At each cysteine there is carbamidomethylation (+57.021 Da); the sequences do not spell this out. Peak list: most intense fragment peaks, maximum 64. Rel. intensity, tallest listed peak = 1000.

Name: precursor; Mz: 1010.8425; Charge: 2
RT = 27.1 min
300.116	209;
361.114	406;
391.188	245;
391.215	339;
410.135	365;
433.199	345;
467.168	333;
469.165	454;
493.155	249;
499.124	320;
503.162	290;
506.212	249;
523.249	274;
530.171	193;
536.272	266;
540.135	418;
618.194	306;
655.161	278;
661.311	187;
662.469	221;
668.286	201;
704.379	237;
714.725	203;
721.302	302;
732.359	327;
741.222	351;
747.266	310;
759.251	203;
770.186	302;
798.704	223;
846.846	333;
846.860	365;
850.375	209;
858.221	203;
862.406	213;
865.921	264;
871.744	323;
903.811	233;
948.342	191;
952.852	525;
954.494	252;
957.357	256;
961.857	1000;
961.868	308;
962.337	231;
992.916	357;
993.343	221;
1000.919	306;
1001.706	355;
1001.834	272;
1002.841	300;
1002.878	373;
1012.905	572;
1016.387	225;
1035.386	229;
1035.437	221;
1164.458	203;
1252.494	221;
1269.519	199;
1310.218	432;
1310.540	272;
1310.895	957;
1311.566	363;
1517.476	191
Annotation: y3 at 391.188 | y4 at 506.212 | y8 at 1035.437 | y9 at 1164.458 | b4 at 540.135 | b5 at 655.161 | b6 at 770.186 | b7-H3PO4 at 759.251 | precursor-H3PO4^2 at 961.857 | precursor-H2O^2 at 1001.834
Putative peptide: S(+79.97)ENEDDSEWEDVDDEK
Match confidence: highly likely, 85%
PTMs: phosphorylation on S1 | Monoisotopic mass: 2019.6743 Da | Precursor error: -1.9 ppm | Matched intensity: 17% | Source protein: Protein LTV1 homolog (LTV1, Q96GA3) | Protein positions: 182-197 | Precursor neutral mass: 2019.670 Da

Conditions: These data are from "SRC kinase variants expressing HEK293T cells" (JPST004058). The sample is from Homo sapiens. Recorded for this sample: strain: HEK293T; material: cell lysate; extract: TiO2 phosphopeptide enrichment; genotype: GFP only (control). Digestion of the proteins employed trypsin.